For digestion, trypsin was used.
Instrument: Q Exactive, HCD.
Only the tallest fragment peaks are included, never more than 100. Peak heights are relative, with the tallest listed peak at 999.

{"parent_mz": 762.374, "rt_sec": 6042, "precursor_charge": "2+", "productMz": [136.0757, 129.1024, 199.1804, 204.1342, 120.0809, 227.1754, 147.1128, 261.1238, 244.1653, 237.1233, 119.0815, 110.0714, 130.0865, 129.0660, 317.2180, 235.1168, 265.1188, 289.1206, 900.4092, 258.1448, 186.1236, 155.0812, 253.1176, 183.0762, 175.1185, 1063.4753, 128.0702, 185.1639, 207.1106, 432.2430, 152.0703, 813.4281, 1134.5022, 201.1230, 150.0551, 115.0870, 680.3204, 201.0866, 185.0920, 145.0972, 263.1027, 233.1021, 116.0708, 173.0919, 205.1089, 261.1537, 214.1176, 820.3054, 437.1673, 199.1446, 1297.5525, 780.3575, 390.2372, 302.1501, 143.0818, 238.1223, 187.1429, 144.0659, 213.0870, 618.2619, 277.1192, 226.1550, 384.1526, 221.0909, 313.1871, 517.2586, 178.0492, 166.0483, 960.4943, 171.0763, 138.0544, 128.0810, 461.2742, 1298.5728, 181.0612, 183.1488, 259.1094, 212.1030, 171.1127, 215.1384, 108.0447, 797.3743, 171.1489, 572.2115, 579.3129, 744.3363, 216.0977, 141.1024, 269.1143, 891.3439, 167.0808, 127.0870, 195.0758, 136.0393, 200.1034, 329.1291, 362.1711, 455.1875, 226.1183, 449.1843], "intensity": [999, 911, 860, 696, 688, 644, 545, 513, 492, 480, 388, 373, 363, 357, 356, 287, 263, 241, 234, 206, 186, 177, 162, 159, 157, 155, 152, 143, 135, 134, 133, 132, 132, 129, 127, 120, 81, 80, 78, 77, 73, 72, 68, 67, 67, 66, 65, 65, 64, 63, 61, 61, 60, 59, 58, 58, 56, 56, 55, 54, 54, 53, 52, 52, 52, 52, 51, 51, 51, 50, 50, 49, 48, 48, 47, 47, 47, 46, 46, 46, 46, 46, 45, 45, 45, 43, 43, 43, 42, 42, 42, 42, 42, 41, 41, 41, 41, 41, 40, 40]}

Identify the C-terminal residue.
It is lysine (K).

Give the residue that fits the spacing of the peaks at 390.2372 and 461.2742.
The residue mass of alanine (A) is 71.0371, which matches the gap of 71.0370.

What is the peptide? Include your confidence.
LLYAYGYYTGDPK, probability 99%

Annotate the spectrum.
136.0757 [immonium Y]; 129.1024 [y1-18]; 199.1804 [a2]; 227.1754 [b2]; 147.1128 [y1]; 244.1653 [y2]; 130.0865 [y1-17]; 900.4092 [y8]; 1063.4753 [y9]; 1134.5022 [y10]; 680.3204 [y6]; 437.1673 [internal-YTGD]; 1297.5525 [y11]; 390.2372 [b3]; 226.1550 [y2-18]; 384.1526 [internal-YGY]; 517.2586 [y5]; 461.2742 [b4]; 455.1875 [internal-YAYG]

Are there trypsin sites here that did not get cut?
The peptide contains none.

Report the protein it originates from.
Glutathione S-transferase 3, mitochondrial (MGST3, B5FYR4), residues 98 to 110.

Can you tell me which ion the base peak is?
m/z 136.0757 represents immonium Y, namely the immonium ion of tyrosine.

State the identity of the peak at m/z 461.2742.
m/z 461.2742, ion b4, the first 4 residues (LLYA), charge 1+.